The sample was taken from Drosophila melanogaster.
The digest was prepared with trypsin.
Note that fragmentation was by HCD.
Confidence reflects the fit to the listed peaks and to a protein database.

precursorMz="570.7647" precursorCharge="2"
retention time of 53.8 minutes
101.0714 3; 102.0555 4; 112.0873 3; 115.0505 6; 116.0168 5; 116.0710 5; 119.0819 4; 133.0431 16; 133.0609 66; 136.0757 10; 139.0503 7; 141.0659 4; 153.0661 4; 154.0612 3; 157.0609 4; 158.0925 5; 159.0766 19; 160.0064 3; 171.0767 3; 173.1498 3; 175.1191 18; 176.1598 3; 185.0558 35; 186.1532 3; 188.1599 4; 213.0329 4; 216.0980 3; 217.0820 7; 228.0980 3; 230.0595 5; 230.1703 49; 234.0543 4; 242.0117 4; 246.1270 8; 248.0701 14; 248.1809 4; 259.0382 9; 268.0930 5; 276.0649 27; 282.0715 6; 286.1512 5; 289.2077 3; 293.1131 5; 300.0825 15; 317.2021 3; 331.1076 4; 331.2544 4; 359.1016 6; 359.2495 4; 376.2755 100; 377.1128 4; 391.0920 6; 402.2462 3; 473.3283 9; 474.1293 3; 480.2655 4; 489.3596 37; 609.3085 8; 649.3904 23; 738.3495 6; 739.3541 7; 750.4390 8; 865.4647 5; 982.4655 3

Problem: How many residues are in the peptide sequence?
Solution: 7 residues long.

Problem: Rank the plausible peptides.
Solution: DC(+57.02)DTC(+57.02)IK(+229.16)
Probability: 98%
Other contenders: none

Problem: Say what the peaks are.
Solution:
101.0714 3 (?); 102.0555 4 (?); 112.0873 3 (?); 115.0505 6 (?); 116.0168 5 (?); 116.0710 5 (?); 119.0819 4 (?); 133.0431 16 (imm. C(cam)); 133.0609 66 (?); 136.0757 10 (?); 139.0503 7 (?); 141.0659 4 (?); 153.0661 4 (?); 154.0612 3 (?); 157.0609 4 (?); 158.0925 5 (?); 159.0766 19 (?); 160.0064 3 (?); 171.0767 3 (?); 173.1498 3 (?); 175.1191 18 (?); 176.1598 3 (?); 185.0558 35 (?); 186.1532 3 (?); 188.1599 4 (?); 213.0329 4 (?); 216.0980 3 (?); 217.0820 7 (?); 228.0980 3 (?); 230.0595 5 (?); 230.1703 49 (tag ion); 234.0543 4 (?); 242.0117 4 (?); 246.1270 8 (?); 248.0701 14 (a2+); 248.1809 4 (?); 259.0382 9 (?); 268.0930 5 (?); 276.0649 27 (b2+); 282.0715 6 (?); 286.1512 5 (?); 289.2077 3 (?); 293.1131 5 (?); 300.0825 15 (?); 317.2021 3 (?); 331.1076 4 (?); 331.2544 4 (?); 359.1016 6 (internal-C(+57.02)DT-H2O); 359.2495 4 (y1-NH3+); 376.2755 100 (y1+); 377.1128 4 (internal-C(+57.02)DT); 391.0920 6 (b3+); 402.2462 3 (?); 473.3283 9 (?); 474.1293 3 (b4-H2O+); 480.2655 4 (?); 489.3596 37 (y2+); 609.3085 8 (?); 649.3904 23 (y3+); 738.3495 6 (?); 739.3541 7 (?); 750.4390 8 (y4+); 865.4647 5 (y5+); 982.4655 3 (?)

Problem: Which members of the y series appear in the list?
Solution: y1, y2, y3, y4 and y5.

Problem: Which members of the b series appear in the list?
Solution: b2 and b3.